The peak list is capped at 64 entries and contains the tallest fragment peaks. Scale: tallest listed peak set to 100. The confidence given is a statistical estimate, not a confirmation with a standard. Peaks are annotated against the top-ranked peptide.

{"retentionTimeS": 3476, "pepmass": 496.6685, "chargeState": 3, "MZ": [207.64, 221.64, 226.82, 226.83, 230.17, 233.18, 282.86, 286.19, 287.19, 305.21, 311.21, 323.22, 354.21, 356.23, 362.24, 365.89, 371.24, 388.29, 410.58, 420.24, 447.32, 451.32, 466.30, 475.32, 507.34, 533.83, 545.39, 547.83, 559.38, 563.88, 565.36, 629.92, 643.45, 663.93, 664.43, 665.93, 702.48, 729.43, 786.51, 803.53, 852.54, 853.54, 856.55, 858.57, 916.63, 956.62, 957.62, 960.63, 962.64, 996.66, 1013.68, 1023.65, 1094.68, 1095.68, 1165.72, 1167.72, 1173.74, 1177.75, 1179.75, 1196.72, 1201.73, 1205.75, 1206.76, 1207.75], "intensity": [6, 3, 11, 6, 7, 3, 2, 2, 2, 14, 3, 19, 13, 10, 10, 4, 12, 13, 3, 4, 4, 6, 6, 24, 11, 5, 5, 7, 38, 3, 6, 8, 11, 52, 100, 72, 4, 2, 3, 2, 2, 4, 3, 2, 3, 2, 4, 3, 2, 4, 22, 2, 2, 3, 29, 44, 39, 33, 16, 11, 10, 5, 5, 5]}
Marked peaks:
m/z 371.24: y3+
m/z 916.63: y5+
m/z 1013.68: y6+
m/z 507.34: y6++
m/z 563.88: y7++
m/z 362.24: b1+
m/z 475.32: b2+
m/z 559.38: b5++
m/z 354.21: y3-NH3+
m/z 786.51: y4-NH3+
m/z 996.66: y6-NH3+
m/z 447.32: a2+
m/z 305.21: intact tag
Sequence: (tmtpro)-GLPLK(tmtpro)PVR, 98%
Mods: a TMTpro tag on the N-terminus and a TMTpro tag on K5
Formula: C57[13C]14H124N14[15N]4O15
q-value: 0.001
Organism: Bdellovibrio bacteriovorus

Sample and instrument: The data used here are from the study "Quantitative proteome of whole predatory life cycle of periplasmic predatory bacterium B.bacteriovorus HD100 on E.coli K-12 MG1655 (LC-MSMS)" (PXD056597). The origin of the sample is Bdellovibrio bacteriovorus HD100. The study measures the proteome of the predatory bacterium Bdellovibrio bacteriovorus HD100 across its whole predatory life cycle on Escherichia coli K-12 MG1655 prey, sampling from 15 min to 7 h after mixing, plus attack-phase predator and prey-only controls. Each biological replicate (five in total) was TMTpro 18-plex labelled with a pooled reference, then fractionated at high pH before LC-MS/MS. Digestion: trypsin. The instrument in this experiment was Orbitrap Fusion Lumos.